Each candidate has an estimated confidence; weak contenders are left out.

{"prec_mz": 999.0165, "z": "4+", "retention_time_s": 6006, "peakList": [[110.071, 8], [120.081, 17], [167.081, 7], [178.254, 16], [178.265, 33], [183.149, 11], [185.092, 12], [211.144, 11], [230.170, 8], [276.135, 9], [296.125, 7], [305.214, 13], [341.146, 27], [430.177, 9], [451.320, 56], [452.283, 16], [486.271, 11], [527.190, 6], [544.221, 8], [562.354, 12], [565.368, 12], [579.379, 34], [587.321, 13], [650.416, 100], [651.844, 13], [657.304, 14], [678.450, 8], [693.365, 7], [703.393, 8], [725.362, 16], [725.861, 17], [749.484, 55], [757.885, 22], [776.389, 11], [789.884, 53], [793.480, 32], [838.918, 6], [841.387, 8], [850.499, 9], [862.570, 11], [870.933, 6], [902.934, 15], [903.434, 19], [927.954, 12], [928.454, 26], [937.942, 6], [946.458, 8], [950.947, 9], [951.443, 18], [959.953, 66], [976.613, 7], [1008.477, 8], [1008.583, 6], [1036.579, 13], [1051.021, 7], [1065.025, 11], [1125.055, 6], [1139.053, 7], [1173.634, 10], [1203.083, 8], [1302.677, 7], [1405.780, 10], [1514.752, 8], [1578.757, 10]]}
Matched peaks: y1 at 451.320 | y2 at 579.379 | y3 at 650.416 | y4 at 749.484 | y5 at 862.570 | y6 at 976.613 | y10 at 1405.780 | y10++ at 703.393 | b1 at 452.283 | b2 at 565.368 | b3 at 678.450 | b4 at 793.480 | b5 at 850.499 | b6 at 1036.579 | b7 at 1173.634 | b7++ at 587.321 | b8 at 1302.677 | b8++ at 651.844 | b9++ at 725.362 | b10 at 1578.757 | b10++ at 789.884 | b12++ at 902.934 | b13++ at 959.953 | b14++ at 1008.477 | b15++ at 1065.025 | y2-NH3 at 562.354 | b10-CH4SO at 1514.752 | b13-H2O++ at 950.947 | b13-NH3++ at 951.443 | a6 at 1008.583 | int PS-H2O at 167.081 | int PL-CO at 183.149 | int PS at 185.092 | int PL at 211.144 | int FQ at 276.135 | int PEN at 341.146 | int PSMN at 430.177 | int PLFQ at 486.271 | int PSMNN at 544.221 | int PSMNNL at 657.304 | imm(H) at 110.071 | imm(F) at 120.081 | intact tag at 305.214 | b9++ isotope at 725.861 | b12++ isotope at 903.434
Ranking:
1. (tmtpro)-FILDGWHEM(ox)EPENPLFQPSPSMNNLVAQK(tmtpro) 90%
Chemical formula: C168[13C]14H276N40[15N]4O52S2 | Mass error: +6.8 ppm | Bonds covered: 21 of 28 | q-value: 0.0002 | Protein: Hydroxyacyl-coenzyme A dehydrogenase, mitochondrial (Hadh, Q61425) | Location: 272-300 | Protein's organism: Mus musculus | Neutral mass: 3992.037 Da

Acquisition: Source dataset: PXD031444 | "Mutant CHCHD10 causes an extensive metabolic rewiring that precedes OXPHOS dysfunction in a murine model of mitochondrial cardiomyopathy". Species of origin: Mus musculus. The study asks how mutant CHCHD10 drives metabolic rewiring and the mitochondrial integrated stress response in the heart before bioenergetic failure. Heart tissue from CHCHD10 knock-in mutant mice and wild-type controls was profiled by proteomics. Sample details: material: heart. The digest was prepared with trypsin. The instrument was Orbitrap Fusion Lumos, and the fragmentation method was HCD.